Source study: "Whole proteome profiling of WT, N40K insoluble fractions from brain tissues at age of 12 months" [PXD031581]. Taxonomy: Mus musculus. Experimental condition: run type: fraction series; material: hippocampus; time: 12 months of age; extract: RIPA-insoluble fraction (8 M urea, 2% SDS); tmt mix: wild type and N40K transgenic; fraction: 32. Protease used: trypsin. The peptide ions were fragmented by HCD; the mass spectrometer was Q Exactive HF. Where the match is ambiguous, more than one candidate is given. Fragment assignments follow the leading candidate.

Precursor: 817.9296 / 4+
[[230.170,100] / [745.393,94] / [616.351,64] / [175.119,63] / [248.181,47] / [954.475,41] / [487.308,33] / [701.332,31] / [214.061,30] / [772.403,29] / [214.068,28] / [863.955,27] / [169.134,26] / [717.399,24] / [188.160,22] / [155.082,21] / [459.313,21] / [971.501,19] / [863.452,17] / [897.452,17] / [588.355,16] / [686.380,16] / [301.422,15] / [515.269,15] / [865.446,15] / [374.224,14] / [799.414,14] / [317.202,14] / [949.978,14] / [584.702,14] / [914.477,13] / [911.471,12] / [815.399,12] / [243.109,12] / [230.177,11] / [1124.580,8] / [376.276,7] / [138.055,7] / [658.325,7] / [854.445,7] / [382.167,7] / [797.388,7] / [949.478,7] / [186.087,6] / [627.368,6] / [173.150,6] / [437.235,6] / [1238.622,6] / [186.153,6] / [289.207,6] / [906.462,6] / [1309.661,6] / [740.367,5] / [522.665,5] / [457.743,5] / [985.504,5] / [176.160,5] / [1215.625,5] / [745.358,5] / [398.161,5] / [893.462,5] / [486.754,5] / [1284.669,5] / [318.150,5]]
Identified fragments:
155.082	int PG
175.119	y1
186.087	int GQ
230.170	whole tag
243.109	int ANG
289.207	a1
317.202	b1
374.224	b2
457.743	y8(2+)
459.313	a3
487.308	b3
515.269	y4-NH3
588.355	a4
616.351	b4
627.368	int PGK(tmt)D
686.380	b9(2+)
701.332	y6-NH3
717.399	a5
745.393	b5
772.403	b11(2+)
799.414	y7-H2O
854.445	y17-H2O(2+)
863.452	y17(2+)
863.955	y17(2+) iso1
897.452	y8-NH3
906.462	b14-H2O(2+)
914.477	y8
949.478	y19(2+)
949.978	y19(2+) iso1
954.475	y9-NH3
971.501	y9
1124.580	y11-NH3
1238.622	y12-NH3
1309.661	y13-NH3
Sequence: (tmt)-SGLEEPGK(tmt)DGDGQTLANGLGPVGESNRR, probable
Molecular formula: C130[13C]8H228N40[15N]2O49; Monoisotopic mass: 3267.6849 Da; Cleavages seen: 10 of 27; Stretches of unproven order: P6-D9, G10-D11, G12-L19, P21-R27